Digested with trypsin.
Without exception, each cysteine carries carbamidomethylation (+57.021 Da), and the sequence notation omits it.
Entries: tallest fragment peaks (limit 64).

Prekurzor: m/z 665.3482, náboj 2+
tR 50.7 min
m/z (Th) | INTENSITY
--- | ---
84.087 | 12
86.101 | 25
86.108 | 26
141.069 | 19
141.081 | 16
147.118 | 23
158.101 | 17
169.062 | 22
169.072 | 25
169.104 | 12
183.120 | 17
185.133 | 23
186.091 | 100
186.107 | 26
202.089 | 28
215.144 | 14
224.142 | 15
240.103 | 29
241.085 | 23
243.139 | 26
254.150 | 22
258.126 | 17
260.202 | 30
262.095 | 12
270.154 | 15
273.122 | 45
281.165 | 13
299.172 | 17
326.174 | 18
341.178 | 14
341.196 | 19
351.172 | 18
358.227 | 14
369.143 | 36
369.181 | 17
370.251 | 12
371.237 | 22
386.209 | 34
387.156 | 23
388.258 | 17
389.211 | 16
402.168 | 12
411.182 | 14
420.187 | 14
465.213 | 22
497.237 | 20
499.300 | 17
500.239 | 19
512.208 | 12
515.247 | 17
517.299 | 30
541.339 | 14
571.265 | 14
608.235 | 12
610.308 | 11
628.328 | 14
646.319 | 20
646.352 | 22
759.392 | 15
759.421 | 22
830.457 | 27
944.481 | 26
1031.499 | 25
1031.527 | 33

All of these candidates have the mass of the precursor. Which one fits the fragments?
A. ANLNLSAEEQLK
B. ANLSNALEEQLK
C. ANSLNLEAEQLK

Choose B, ANLSNALEEQLK. Looking at matched b and y ions, we get 8 for A, 14 for B and 10 for C.

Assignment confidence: 0.99
Peak assignments:
m/z 147.118: y1
m/z 169.062: b2-NH3
m/z 186.091: b2
m/z 260.202: y2
m/z 273.122: internal SNA
m/z 281.165: b3-H2O
m/z 299.172: b3
m/z 369.143: internal EEQ-H2O
m/z 369.181: b4-NH3
m/z 370.251: y3-H2O
m/z 371.237: y3-NH3
m/z 386.209: b4
m/z 387.156: internal EEQ
m/z 388.258: y3
m/z 499.300: y4-H2O
m/z 500.239: b5
m/z 517.299: y4
m/z 571.265: b6
m/z 628.328: y5-H2O
m/z 646.352: y5
m/z 759.421: y6
m/z 830.457: y7
m/z 944.481: y8
m/z 1031.527: y9